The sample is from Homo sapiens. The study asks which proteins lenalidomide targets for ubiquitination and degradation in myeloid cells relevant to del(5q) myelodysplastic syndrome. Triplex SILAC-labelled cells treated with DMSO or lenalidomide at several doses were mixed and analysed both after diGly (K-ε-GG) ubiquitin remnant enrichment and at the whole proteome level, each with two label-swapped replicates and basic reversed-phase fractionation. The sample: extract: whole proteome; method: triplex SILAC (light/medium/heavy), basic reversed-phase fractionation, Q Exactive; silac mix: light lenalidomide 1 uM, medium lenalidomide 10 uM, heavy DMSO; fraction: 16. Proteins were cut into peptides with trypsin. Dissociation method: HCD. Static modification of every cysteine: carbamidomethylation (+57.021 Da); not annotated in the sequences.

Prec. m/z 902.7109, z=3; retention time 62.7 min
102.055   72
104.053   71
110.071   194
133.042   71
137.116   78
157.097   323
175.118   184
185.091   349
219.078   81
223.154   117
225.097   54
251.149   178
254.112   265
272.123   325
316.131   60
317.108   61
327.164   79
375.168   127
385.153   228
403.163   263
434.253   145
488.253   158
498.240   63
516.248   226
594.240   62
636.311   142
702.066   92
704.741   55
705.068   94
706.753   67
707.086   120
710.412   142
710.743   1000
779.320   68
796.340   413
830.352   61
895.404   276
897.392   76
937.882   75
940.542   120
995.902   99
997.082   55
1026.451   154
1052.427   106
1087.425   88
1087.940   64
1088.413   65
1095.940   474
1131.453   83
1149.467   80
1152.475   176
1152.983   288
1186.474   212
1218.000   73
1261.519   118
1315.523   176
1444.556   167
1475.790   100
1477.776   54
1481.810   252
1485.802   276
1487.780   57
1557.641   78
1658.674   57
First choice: SPSMISNDSETLEECMVCSDMKR (confidence 0.99)
Chemical formula: C105H176N30O43S5
Precursor mass error: -0.1 ppm
Intensity explained: 64%
Bond coverage: 17 of 22
From protein: E3 ubiquitin-protein ligase MIB1 (MIB1, Q86YT6)
Order not fixed by the main ion series: S1-P2, N7-D8, S9-E10, S19-D20, M21-K22
Ions assigned: 175.118 [y1], 434.253 [y3], 636.311 [y5], 796.340 [y6], 895.404 [y7], 1026.451 [y8], 1186.474 [y9], 1315.523 [y10], 1444.556 [y11], 1557.641 [y12], 779.320 [y12++], 1658.674 [y13], 937.882 [y15++], 1052.427 [y17++], 1095.940 [y18++], 1152.475 [y19++], 1218.000 [y20++], 1261.519 [y21++], 185.091 [b2], 272.123 [b3], 403.163 [b4], 516.248 [b5], 1149.467 [b11], 1087.425 [y18-NH3++], 254.112 [b3-H2O], 385.153 [b4-H2O], 498.240 [b5-H2O], 1131.453 [b11-H2O], 157.097 [a2], 375.168 [a4], 488.253 [a5], 219.078 [int(SM)], 316.131 [int(PSM)], 317.108 [int(SND)], 102.055 [imm E], 104.053 [imm M], 133.042 [imm C(cam)], 1152.983 [y19++ 13C]